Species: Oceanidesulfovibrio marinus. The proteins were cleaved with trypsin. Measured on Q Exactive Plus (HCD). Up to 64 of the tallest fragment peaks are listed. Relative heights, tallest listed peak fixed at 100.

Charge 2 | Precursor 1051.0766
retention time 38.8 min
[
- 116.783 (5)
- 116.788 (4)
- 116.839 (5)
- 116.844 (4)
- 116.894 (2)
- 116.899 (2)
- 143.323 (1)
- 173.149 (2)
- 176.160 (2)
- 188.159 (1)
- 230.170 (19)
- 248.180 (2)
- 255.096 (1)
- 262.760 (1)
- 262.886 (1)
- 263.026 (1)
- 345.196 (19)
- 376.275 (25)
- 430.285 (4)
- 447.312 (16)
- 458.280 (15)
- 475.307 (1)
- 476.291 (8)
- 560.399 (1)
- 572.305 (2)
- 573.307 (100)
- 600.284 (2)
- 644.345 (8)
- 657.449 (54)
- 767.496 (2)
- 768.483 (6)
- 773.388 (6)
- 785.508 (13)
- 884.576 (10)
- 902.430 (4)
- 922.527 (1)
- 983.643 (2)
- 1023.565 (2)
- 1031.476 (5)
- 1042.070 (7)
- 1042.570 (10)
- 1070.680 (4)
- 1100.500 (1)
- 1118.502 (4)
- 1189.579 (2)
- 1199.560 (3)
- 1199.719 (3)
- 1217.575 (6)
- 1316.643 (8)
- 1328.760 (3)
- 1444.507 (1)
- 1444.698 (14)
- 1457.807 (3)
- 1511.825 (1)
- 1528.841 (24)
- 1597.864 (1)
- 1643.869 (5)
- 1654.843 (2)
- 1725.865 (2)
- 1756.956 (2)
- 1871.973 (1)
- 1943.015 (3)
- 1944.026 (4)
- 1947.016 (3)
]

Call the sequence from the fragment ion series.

Neutral precursor mass: 2100.139 Da, from m/z 1051.0766 at charge 2+.

y series, C-terminal end first, starting from the mass of water plus a proton (19.018):
y1 376.275: +357.257 = K(+229.16)
y2 447.312: +71.037 = A
y3 560.399: +113.087 = L/I
y4 657.449: +97.050 = P
y5 785.508: +128.059 = Q
y6 884.576: +99.068 = V
y7 983.643: +99.067 = V
y8 1070.680: +87.037 = S
y9 1199.719: +129.039 = E
y10 1328.760: +129.041 = E
y11 1457.807: +129.047 = E
y12 1528.841: +71.034 = A
y13 1643.869: +115.028 = possibly D
y14 1756.956: +113.087 = L/I
Beyond the last y ion, up to the whole peptide (MH+): 344.19 = D with the terminal +229.16

Reading the b ions from the N-terminus, with a proton (1.007) as the start:
b1 345.196: +344.189 = D with the terminal +229.16
b2 458.280: +113.084 = L/I
b3 573.307: +115.027 = possibly D
b4 644.345: +71.038 = A
b5 773.388: +129.043 = E
b6 902.430: +129.042 = E
b7 1031.476: +129.046 = E
b8 1118.502: +87.026 = S
b9 1217.575: +99.073 = V
b10 1316.643: +99.068 = V
b11 1444.698: +128.055 = Q
b13 1654.843: +210.145 = a gap (could be L/I + P, in either order)
b14 1725.865: +71.022 = A
Remainder from the last b ion to MH+ minus water: 357.27 = K(+229.16)

Sequence with mass gaps: [+229.1629]-DL[gap 115.027]AEEESVVQPLAK[+229.1629]. L is written for L/I.

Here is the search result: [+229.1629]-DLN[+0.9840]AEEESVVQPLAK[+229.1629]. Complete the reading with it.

N[+0.9840] weighs 115.027, for the gap of 115.027.
Whole peptide: calculated 2100.136 Da, measured 2100.139.

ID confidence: 0.99
Peak labels:
- intact tag, 230.170
- b_1, 345.196
- y_1, 376.275
- a_2, 430.285
- y_2, 447.312
- b_2, 458.280
- y_3, 560.399
- b_3, 573.307
- b_4, 644.345
- y_4, 657.449
- y_5-NH3, 768.483
- b_5, 773.388
- y_5, 785.508
- y_6, 884.576
- b_6, 902.430
- y_7, 983.643
- b_7, 1031.476
- p-H2O++, 1042.070
- p-NH3++, 1042.570
- y_8, 1070.680
- b_8-H2O, 1100.500
- b_8, 1118.502
- a_9, 1189.579
- b_9-H2O, 1199.560
- y_9, 1199.719
- b_9, 1217.575
- b_10, 1316.643
- y_10, 1328.760
- b_11, 1444.698
- y_11, 1457.807
- y_12-NH3, 1511.825
- y_12, 1528.841
- y_13, 1643.869
- b_13, 1654.843
- b_14, 1725.865
- y_14, 1756.956